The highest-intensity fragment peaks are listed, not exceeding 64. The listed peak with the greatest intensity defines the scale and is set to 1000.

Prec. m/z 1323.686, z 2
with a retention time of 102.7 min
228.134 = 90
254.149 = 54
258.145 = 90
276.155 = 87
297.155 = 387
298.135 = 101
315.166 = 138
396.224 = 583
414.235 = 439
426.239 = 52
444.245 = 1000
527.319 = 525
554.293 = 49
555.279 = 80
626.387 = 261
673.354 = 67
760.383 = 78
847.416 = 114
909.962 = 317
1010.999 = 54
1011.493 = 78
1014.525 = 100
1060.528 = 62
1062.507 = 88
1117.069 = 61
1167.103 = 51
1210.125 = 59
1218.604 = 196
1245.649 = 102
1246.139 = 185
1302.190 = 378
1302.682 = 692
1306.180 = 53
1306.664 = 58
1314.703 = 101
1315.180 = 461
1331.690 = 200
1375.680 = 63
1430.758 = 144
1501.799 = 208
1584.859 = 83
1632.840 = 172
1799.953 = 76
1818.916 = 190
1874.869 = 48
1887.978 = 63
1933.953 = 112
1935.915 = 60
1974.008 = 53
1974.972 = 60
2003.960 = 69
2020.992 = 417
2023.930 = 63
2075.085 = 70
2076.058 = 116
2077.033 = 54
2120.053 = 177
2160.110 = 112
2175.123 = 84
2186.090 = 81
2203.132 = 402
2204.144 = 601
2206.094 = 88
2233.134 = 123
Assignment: (+43.01)-LASVLVSDWMAVIRSQSSTQPAEK
Reliability: high
Also possible: nothing close
Monoisotopic mass: 2645.3483 Da
Protein: Serine/threonine-protein phosphatase 1 regulatory subunit 10 (PPP1R10, Q96QC0)
Taxon: Homo sapiens
Matched peaks: 444.245 y4, 2204.144 b20 isotope, 396.224 b4-H2O, 527.319 b5, 1315.180 precursor-NH3++, 414.235 b4, 2020.992 y18, 2203.132 b20, 297.155 b3-H2O, 909.962 y16++, 626.387 b6, 1501.799 y14, 1331.690 y12, 1218.604 y11, 1818.916 y16, 2120.053 y19, 1632.840 y15, 1430.758 y13, 315.166 b3, 2233.134 y20, 847.416 y8, 1933.953 y17, 1245.649 y23++, 1014.525 b9, 258.145 y2-H2O, 228.134 b2, 1062.507 y10, 276.155 y2, 2175.123 a20, 1584.859 b14, 2186.090 b20-NH3, 555.279 y5-NH3, 1011.493 y18++ isotope, 760.383 y7, 1799.953 b16, 2003.960 y18-NH3, 673.354 y6, 1060.528 y19++, 1117.069 y20++, 1210.125 y22++, 1010.999 y18++, 1974.008 b18, 426.239 y4-H2O, 554.293 y5-H2O

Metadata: The analysed material came from Homo sapiens. The sample: strain: U2OS; treatment: hydroxyurea; time: 24 h; extract: His10-SUMO-2 conjugate purification (denaturing). Digestion was done with trypsin. Acquired with HCD fragmentation.